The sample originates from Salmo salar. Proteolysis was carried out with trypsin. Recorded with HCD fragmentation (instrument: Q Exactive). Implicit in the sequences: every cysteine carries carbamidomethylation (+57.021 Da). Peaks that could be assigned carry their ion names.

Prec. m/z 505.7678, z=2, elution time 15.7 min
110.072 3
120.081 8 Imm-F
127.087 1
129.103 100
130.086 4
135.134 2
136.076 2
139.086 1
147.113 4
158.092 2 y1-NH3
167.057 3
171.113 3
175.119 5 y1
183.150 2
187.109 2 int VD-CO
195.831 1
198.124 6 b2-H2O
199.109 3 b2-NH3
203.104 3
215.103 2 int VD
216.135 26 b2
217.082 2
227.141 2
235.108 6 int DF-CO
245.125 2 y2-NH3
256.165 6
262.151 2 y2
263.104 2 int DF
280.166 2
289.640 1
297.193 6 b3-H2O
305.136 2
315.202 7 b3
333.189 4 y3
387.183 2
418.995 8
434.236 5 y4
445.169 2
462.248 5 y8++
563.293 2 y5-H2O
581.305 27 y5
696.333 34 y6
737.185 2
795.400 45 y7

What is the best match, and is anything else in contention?
SKVDFTASR
Certainty: high, 99%

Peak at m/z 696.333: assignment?
The identity of the m/z 696.333 peak is y6: the last 6 residues (DFTASR), charge 1+.